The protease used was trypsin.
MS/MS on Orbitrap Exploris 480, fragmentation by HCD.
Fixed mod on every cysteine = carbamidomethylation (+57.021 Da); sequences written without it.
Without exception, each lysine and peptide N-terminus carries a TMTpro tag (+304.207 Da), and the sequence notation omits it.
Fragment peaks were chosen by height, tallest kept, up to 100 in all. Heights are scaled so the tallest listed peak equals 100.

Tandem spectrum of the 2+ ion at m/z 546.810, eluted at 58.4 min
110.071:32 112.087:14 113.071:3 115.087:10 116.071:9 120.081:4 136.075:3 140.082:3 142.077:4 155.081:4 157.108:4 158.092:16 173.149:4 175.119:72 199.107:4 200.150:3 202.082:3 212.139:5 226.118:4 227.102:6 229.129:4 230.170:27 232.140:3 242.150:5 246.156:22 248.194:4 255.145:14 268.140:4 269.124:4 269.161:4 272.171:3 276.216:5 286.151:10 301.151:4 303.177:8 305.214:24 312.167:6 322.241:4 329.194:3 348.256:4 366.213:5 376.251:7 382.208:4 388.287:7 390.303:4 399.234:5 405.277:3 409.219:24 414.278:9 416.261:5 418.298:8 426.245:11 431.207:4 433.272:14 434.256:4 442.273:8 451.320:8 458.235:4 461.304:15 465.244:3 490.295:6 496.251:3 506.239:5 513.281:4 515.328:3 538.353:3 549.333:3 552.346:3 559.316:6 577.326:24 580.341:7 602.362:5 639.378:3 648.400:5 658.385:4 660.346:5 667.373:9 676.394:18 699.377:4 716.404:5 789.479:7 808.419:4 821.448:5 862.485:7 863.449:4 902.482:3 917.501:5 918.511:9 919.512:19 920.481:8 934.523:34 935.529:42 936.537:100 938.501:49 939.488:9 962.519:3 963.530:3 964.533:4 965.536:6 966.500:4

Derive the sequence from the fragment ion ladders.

The precursor at m/z 546.810, charge 2+, has a neutral mass of 1091.605 Da.

y series, C-terminal end first, starting from the mass of water plus a proton (19.018):
y1 175.119: +156.101 = R
y2 272.171: +97.052 = P
y3 329.194: +57.023 = G
y4 426.245: +97.051 = P
y5 513.281: +87.036 = S
y6 660.346: +147.065 = F
The last y ion falls 432.27 short of MH+, which corresponds to Q with the terminal +304.21

Beginning at a proton (1.007), read the b ions from the N-terminus:
b1 433.272: +432.265 = Q with the terminal +304.21
b2 580.341: +147.069 = F
b3 667.373: +87.032 = S
b5 821.448: +154.075 = a gap that could be G + P
What is left from the last b ion to MH+ less water: 253.15 = a gap that could be P + R

The assignment is QFSPGPR, and calculation gives its mass as 1091.605 Da.

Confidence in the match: 0.99
Ion assignments:
175.119,y1
409.219,y4-NH3
305.214,whole tag
158.092,y1-NH3
255.145,y2-NH3
433.272,b1
112.087,immonium R-NH3
426.245,y4
667.373,b3
580.341,b2
312.167,y3-NH3
660.346,y6
821.448,b5
120.081,immonium F
157.108,y1-H2O
513.281,y5
272.171,y2
639.378,a3
496.251,y5-NH3
552.346,a2
329.194,y3
405.277,a1
Apparently also in the isolation window: ANSVLQR (2+, m/z 546.33): y2 303.177, y3 416.261, b2 490.295, y4 515.328, b3 577.326, y5 602.362, b4 676.394, y6 716.404, b5 789.479